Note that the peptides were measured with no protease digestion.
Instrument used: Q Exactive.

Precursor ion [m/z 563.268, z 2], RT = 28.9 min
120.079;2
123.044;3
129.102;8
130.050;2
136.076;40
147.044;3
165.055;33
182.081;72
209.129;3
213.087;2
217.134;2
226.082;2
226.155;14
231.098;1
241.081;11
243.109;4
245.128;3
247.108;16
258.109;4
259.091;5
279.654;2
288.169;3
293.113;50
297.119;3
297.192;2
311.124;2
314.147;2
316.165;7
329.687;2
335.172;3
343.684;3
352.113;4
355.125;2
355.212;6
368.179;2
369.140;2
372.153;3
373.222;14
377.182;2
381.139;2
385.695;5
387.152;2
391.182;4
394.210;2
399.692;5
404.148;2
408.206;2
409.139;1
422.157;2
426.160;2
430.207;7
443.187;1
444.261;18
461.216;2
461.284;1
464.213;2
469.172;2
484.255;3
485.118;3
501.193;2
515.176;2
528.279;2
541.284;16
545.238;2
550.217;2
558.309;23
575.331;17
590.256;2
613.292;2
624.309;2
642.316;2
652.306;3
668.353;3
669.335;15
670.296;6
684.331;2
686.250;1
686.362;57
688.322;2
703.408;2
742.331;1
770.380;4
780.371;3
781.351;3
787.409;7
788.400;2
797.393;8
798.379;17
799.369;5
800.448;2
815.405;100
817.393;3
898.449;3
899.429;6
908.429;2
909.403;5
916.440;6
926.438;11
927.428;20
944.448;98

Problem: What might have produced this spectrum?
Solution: KPFANQEEY
Confidence: almost certain, 99%

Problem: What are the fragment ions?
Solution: y1 = 182.081; y2 = 311.124; b2 = 226.155; b3 = 373.222; b4 = 444.261; b5 = 558.309; b5^2 = 279.654; b6 = 686.362; b6^2 = 343.684; b7 = 815.405; b7^2 = 408.206; b8 = 944.448; y2-H2O = 293.113; y3-H2O = 422.157; y4-H2O = 550.217; b2-NH3 = 209.129; b3-H2O = 355.212; b6-H2O = 668.353; b6-NH3 = 669.335; b6-NH3^2 = 335.172; b7-H2O = 797.393; b7-NH3 = 798.379; b7-NH3^2 = 399.692; b8-H2O = 926.438; b8-NH3 = 927.428; b8-NH3^2 = 464.213; a7 = 787.409; internal PF-CO = 217.134; internal EE-CO = 231.098; internal EE-H2O = 241.081; internal NQ = 243.109; internal PF = 245.128; internal QE = 258.109; internal EE = 259.091; internal ANQ = 314.147; internal PFA = 316.165; internal QEE-H2O = 369.140; internal NQE = 372.153; internal QEE = 387.152; internal PFAN = 430.207; internal ANQE = 443.187; internal FANQ = 461.216; internal NQEE = 501.193; immonium F = 120.079; immonium Y = 136.076

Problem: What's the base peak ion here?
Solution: For m/z 815.405, the assignment is b7: the first 7 residues (KPFANQE), charge 1+.

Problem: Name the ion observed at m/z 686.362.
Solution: m/z: 686.362 | Ion: b6 | Description: the first 6 residues (KPFANQ), charge 1+

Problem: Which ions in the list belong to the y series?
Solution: y1 and y2.

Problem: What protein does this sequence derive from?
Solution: Peroxisomal carnitine O-octanoyltransferase (CROT, Q9UKG9), residues 40 to 48.